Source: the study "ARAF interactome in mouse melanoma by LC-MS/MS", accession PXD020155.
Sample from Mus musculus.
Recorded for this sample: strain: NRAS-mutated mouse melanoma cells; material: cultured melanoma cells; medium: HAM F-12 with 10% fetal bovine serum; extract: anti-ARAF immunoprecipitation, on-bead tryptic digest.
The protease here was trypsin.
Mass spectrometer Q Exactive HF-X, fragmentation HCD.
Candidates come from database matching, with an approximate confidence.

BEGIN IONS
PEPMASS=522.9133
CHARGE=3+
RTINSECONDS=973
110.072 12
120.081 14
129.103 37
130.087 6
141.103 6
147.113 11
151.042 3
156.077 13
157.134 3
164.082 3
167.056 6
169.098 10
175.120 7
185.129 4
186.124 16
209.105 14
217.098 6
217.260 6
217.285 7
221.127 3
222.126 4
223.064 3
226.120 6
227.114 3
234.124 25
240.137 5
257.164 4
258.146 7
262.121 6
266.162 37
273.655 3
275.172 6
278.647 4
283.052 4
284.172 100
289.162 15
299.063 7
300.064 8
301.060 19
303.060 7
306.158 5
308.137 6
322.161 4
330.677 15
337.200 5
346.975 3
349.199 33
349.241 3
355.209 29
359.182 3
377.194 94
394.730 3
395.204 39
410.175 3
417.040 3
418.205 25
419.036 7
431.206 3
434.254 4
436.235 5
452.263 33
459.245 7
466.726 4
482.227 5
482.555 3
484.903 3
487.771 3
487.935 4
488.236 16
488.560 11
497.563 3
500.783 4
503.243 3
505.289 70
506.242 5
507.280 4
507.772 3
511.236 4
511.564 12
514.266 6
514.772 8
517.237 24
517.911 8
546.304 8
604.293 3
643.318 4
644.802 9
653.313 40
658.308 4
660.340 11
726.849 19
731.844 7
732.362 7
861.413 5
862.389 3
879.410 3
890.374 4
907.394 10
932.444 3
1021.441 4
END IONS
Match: NFGRESSENKENR, near certain, 99%
Modifications: none; Chemical formula: C62H99N23O25; Calculated mass: 1565.7182 Da; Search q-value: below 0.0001; Protein match: Ubiquitin-associated protein 2 (Ubap2, Q91VX2); Location: 108-120; Protein's organism: Mus musculus; Order taken from the database: G3-E5, S6-E8
What each peak is:
ion	m/z
y1	175.120
y2	289.162
y3	418.205
y4	546.304
y4(2+)	273.655
y5	660.340
y5(2+)	330.677
y8(2+)	482.227
y11(2+)	653.313
y12(2+)	726.849
y12(3+)	484.903
b2	262.121
b5	604.293
b8	907.394
b9	1021.441
y5-NH3	643.318
y5-NH3(2+)	322.161
y11-NH3(2+)	644.802
b8-NH3	890.374
a2	234.124
prec-NH3(3+)	517.237
imm F	120.081